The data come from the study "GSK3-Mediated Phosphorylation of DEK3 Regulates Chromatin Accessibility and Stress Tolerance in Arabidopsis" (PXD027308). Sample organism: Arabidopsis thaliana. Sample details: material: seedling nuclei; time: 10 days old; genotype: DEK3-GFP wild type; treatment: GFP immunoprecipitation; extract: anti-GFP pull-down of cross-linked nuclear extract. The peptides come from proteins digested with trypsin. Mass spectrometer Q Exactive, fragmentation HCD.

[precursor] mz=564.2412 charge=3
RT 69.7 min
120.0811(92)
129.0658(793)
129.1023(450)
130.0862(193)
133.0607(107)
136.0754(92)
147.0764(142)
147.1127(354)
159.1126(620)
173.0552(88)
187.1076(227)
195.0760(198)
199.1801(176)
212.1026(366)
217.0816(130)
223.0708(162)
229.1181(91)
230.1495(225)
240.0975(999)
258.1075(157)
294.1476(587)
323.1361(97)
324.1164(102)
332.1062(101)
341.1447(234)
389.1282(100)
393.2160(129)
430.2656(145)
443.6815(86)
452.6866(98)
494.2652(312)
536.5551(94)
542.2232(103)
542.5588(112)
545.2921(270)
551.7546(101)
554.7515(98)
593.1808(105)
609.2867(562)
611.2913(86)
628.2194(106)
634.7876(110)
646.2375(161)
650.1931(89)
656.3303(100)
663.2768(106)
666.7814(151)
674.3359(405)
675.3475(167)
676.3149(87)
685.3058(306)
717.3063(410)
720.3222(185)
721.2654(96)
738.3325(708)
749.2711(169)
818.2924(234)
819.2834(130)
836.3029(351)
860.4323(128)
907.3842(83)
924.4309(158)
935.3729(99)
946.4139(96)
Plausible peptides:
#1 EQTDDGVSVEDTVM[Oxidation]K plus a sodium ion in place of a proton (+21.982 Da), site not determined (good)
Assignments:
- y1-H2O, 129.1023
- y1-NH3, 130.0862
- y1, 147.1127
- y2-CH4SO, 230.1495
- b2-H2O, 240.0975
- b2, 258.1075
- y2, 294.1476
- internal TDD, 332.1062
- b3-H2O, 341.1447
- internal TDDG, 389.1282
- y3, 393.2160
- y4-CH4SO, 430.2656
- y4, 494.2652
- y5-CH4SO, 545.2921
- y10²⁺, 551.7546
- y5, 609.2867
- b6-H2O, 628.2194
- y12-CH4SO²⁺, 634.7876
- y12²⁺, 666.7814
- y13-CH4SO²⁺, 685.3058
- y13²⁺, 717.3063
- y8, 946.4139